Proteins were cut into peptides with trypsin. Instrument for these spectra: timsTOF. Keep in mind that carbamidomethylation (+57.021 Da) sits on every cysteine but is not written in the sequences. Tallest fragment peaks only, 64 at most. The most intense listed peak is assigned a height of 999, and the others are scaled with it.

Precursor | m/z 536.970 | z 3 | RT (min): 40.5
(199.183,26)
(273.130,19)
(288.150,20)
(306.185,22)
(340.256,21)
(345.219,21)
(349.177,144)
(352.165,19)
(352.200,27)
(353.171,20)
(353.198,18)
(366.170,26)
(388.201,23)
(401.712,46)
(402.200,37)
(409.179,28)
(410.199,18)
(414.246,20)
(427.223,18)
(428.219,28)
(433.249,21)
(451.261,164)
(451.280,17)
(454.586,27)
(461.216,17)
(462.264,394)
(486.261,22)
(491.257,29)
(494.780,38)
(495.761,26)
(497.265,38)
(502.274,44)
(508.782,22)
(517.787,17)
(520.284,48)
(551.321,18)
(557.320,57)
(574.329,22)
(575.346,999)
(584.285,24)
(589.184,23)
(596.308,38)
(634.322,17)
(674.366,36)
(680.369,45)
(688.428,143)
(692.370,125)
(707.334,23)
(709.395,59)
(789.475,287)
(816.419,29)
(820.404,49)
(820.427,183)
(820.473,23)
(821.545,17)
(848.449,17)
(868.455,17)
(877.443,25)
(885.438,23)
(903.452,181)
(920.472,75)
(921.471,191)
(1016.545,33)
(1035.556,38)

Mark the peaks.
349.177: y(3) +SSR, 462.264: y(4) +L, 575.346: y(5) +I, 688.428: y(6) +I, 789.475: y(7) +T, 352.200: b(3) +LTH, 451.261: b(4) +V, 692.370: b(7) +SPG, 820.427: b(8) +Q, 921.471: b(9) +T, 517.787: b(10)^2 +I, 574.329: b(11)^2 +I, 433.249: b(4)-H2O, 520.284: b(5)-H2O, 674.366: b(7)-H2O, 401.712: b(8)-H2O^2, 402.200: b(8)-NH3^2, 903.452: b(9)-H2O, 1016.545: b(10)-H2O, 508.782: b(10)-H2O^2, 709.395: b(14)-NH3^2, 340.256: internal IIL, 497.265: internal PGQTI

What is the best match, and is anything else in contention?
LTHVSPGQTIILSSR
Match confidence: confident

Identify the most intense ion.
m/z 575.346, ion y(5), the last 5 residues (ILSSR), charge 1+.

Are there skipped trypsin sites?
No missed sites.

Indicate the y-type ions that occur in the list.
y3, y4, y5, y6 and y7.